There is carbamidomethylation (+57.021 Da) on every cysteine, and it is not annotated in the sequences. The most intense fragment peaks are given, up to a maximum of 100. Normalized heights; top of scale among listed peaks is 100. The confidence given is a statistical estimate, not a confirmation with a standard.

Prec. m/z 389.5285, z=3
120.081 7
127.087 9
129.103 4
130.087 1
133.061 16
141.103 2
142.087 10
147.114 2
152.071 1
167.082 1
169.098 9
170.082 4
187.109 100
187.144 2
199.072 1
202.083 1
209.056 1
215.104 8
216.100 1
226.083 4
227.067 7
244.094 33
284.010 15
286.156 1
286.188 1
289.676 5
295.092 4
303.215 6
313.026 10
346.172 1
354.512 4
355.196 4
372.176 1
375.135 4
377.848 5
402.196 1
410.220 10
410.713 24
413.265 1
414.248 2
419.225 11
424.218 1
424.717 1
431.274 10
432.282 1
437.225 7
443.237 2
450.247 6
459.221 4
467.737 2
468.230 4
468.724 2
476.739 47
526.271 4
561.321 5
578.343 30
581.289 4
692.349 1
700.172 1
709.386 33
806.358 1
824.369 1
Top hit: DVDQMFQRK
Match confidence: confident
Modified residues: none
Molecular formula: C49H79N15O16S
Precursor mass error: +7.4 ppm
Cleavages seen: 8 of 8
From protein: Guanylate-binding protein 2 (GBP2, P32456)
Residues: 373-381
Residues whose order the peaks leave open: none
Annotated peaks: 120.081 [imm. F] | 129.103 [y(1)-18] | 130.087 [y(1)-17] | 147.114 [y(1)] | 187.109 [a(2)] | 215.104 [b(2)] | 216.100 [internal DQ-28] | 244.094 [internal DQ] | 286.188 [y(2)-17] | 289.676 [y(4)^2] | 303.215 [y(2)] | 355.196 [y(5)^2] | 375.135 [internal DQM] | 410.713 [y(6)-17^2] | 413.265 [y(3)-18] | 414.248 [y(3)-17] | 419.225 [y(6)^2] | 431.274 [y(3)] | 467.737 [y(7)-18^2] | 468.230 [y(7)-17^2] | 476.739 [y(7)^2] | 526.271 [y(8)^2] | 561.321 [y(4)-17] | 578.343 [y(4)] | 692.349 [y(5)-17] | 709.386 [y(5)]

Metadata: The sample analysed here came from Homo sapiens. Peptides were generated by digestion with trypsin. Fragmentation technique: HCD.